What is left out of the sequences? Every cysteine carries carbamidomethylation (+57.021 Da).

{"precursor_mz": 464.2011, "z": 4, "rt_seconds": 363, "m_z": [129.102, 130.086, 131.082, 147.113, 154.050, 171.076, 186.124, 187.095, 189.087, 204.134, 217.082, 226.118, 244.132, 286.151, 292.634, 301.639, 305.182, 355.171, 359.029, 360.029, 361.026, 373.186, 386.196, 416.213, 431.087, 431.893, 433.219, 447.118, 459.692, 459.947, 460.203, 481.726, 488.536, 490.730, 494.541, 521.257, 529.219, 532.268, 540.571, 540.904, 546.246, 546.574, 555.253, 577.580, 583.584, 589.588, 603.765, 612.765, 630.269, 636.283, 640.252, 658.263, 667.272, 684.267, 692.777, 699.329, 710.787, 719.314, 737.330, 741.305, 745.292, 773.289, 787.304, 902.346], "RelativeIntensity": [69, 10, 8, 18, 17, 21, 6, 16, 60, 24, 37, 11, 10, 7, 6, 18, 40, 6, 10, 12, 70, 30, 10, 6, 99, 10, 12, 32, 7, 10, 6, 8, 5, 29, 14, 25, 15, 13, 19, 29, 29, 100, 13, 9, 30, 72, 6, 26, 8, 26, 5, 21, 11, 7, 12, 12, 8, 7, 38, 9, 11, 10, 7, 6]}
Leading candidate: SERPCDEDKTDSETGK 0.99
Formula: C71H116N22O34S
Intensity explained: 64%
Bond coverage: 15 of 15
Residues whose order the peaks leave open: none
Annotation: y1-H2O = 129.102; y1-NH3 = 130.086; y1 = 147.113; y2-H2O = 186.124; b3++ = 187.095; a2 = 189.087; y2 = 204.134; b2 = 217.082; internal-ER = 286.151; y3 = 305.182; b3-H2O = 355.171; b3 = 373.186; y4-H2O = 416.213; y8++ = 433.219; precursor-NH3++++ = 459.947; internal-DKTD = 460.203; y9-H2O++ = 481.726; y9++ = 490.730; y13+++ = 494.541; y5 = 521.257; internal-RPCD = 529.219; y10-H2O++ = 546.246; y14+++ = 546.574; y10++ = 555.253; y15+++ = 589.588; y11-H2O++ = 603.765; y11++ = 612.765; b5 = 630.269; y6 = 636.283; b11-H2O++ = 658.263; b11++ = 667.272; y12-NH3++ = 684.267; y12++ = 692.777; b12++ = 710.787; y7-H2O = 719.314; y7 = 737.330; y13++ = 741.305; b6 = 745.292

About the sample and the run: Organism: Homo sapiens. Recorded for this sample: strain: U2OS; treatment: hydroxyurea; time: 2 h; extract: His10-SUMO-2 conjugate purification (denaturing). Proteins were cut into peptides with trypsin. Fragmentation method: HCD.